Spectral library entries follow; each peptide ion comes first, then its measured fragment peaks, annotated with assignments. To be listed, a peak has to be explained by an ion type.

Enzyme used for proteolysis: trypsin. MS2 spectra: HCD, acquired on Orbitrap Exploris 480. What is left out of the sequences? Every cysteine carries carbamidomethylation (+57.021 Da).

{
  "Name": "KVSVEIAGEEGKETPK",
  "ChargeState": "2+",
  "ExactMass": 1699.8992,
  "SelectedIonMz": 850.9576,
  "ions": {"101.107": [8, "a1"], "129.102": [90, "y1-H2O"], "147.113": [8, "y1"], "187.107": [7, "int. VS"], "226.154": [12, "y2-H2O"], "228.170": [16, "b2"], "244.165": [88, "y2"], "315.202": [10, "b3"], "316.151": [11, "int. SVE"], "345.213": [23, "y3"], "386.275": [11, "a4"], "414.270": [18, "b4"], "429.232": [9, "int. SVEI"], "474.256": [9, "y4"], "515.319": [8, "a5"], "543.313": [24, "b5"], "628.403": [12, "a6"], "656.397": [40, "b6"], "659.370": [18, "y6"], "699.441": [8, "a7"], "720.367": [8, "b14-H2O++"], "727.434": [42, "b7"], "729.376": [22, "b14++"], "737.374": [73, "y14++"], "777.900": [11, "b15++"], "786.909": [37, "y15++"], "841.951": [100, "precursor-H2O++"], "913.500": [12, "b9"], "917.455": [12, "y8"], "974.477": [86, "y9"], "1027.499": [6, "y10-H2O"], "1042.538": [12, "b10"], "1045.515": [99, "y10"], "1158.599": [52, "y11"], "1227.659": [11, "b12"], "1269.632": [8, "y12-H2O"], "1287.640": [60, "y12"], "1338.698": [8, "b13-H2O"], "1356.696": [18, "b13"], "1386.703": [20, "y13"], "1439.738": [11, "b14-H2O"], "1457.744": [54, "b14"], "1473.744": [53, "y14"], "1572.822": [11, "y15"]}
}
Estimated confidence: very strong, 99%

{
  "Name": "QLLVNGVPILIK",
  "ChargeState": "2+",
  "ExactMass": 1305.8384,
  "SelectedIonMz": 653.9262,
  "ions": {"101.071": [22, "a1"], "129.102": [73, "y1-H2O"], "130.086": [47, "y1-NH3"], "147.113": [71, "y1"], "214.155": [73, "a2"], "224.139": [21, "b2-H2O"], "242.149": [58, "b2"], "338.207": [34, "b3-NH3"], "355.234": [44, "b3"], "583.418": [91, "y5"], "644.923": [73, "precursor-H2O++"], "739.516": [35, "y7"], "853.547": [100, "y8"], "952.619": [64, "y9"], "1065.707": [45, "y10"]}
}
Estimated confidence: very strong, 99%